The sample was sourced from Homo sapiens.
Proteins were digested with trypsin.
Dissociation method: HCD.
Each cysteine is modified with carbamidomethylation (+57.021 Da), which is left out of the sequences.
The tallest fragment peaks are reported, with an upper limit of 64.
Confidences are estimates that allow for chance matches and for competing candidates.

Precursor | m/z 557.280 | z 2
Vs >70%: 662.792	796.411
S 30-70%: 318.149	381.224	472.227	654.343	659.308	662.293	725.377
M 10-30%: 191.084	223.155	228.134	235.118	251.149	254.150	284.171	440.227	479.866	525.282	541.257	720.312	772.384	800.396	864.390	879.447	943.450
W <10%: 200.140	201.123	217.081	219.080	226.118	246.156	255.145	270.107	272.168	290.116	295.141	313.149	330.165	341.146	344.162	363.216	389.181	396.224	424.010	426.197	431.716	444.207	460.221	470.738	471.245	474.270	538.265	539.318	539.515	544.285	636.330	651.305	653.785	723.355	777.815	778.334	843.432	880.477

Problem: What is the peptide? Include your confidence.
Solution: GLM[+15.9949]AALCPHK (0.99)

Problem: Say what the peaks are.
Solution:
ion	m/z
internal-M[+15.9949]A-CO	191.084
internal-M[+15.9949]A	219.080
internal-PH	235.118
b3-CH4SO	254.150
y2	284.171
internal-M[+15.9949]AA	290.116
b3	318.149
y3-H2O	363.216
y3	381.224
b4	389.181
b5-CH4SO	396.224
y8-CH4SO++	440.227
b5	460.221
y8++	472.227
prec-CH4SO++	525.282
y4	541.257
y5	654.343
y6	725.377
y7	796.411
y8-CH4SO	879.447
y8	943.450

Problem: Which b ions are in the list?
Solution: b3, b4 and b5.

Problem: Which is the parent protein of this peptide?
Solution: Monocyte differentiation antigen CD14 (CD14, P08571), residues 211 to 220.